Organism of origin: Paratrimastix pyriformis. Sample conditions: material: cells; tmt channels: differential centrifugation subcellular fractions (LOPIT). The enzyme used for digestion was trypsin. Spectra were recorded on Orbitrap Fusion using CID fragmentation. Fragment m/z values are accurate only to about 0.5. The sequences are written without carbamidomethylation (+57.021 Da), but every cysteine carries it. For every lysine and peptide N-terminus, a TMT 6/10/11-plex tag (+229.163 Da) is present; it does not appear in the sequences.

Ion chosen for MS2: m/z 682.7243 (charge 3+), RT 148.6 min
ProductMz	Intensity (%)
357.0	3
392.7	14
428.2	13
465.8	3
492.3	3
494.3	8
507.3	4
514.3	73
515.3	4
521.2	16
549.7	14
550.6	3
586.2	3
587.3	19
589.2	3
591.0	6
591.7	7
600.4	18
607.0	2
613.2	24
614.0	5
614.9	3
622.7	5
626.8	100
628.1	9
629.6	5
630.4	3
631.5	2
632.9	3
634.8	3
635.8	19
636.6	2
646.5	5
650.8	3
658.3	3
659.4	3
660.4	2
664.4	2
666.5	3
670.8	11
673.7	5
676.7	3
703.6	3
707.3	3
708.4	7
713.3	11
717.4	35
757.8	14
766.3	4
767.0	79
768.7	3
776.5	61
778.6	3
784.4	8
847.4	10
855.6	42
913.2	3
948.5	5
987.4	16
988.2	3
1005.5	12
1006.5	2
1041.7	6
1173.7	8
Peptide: TVLGLAAWGTAYVPLER
Probability correct: 99%
Modifications: only the fixed ones
Theoretical neutral mass: 2045.1513 Da
Bonds covered: 9 of 16
Protein: Fibronectin type-III domain-containing protein (PAPYR_7668, A0ABQ8UGD9)
Protein positions: 1150-1166
Residues whose order the peaks leave open: T1-L5, P14-R17
Peak assignments:
392.7 → b6 2+
428.2 → b7 2+
514.3 → y4
521.2 → b8 2+
549.7 → b9 2+
587.3 → y10-H2O 2+
600.4 → b4 or b10 2+
613.2 → y5
614.0 → y5 M+1
626.8 → b11-H2O 2+
635.8 → b11 2+
713.3 → b5
717.4 → b12 2+
757.8 → b13-H2O 2+
767.0 → b13 2+
776.5 → y6
784.4 → b6
847.4 → y7
855.6 → b7
948.5 → y8
987.4 → y9-H2O
1005.5 → y9
1006.5 → y9 M+1
1041.7 → b8